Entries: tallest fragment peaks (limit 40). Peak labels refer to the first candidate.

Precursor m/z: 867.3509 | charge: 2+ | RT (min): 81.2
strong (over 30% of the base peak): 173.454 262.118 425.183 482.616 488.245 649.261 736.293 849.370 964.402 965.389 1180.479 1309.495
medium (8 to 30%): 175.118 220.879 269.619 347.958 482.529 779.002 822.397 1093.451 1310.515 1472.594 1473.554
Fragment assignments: y1+ (175.118), y4+ (488.245), y5+ (649.261), y6+ (736.293), y7+ (849.370), y8+ (964.402), y9+ (1093.451), y10+ (1180.479), y12+ (1472.594), b2+ (262.118), b3+ (425.183)
Shortlist:
* FNYESEDISC(+58.01)PSER (prob. 99%)
Formula: C72H104N18O30S; Mass error: -0.8 ppm; Intensity explained: 58%; Protein: Anoctamin-6 (Ano6, Q6P9J9); Position in protein: 253-266; Measured neutral mass: 1732.687 Da

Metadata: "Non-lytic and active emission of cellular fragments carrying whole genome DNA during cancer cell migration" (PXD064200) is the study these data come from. Sample organism: Mus musculus. EV proteins from 200 ml conditioned medium; 20 µg in-gel stacking, DTT reduction, alkylation, trypsin; C18 nanoLC 3 h gradient; Orbitrap Fusion DDA, MS1 120k, HCD 15k, top speed. Digest: trypsin. Instrument = Orbitrap Fusion.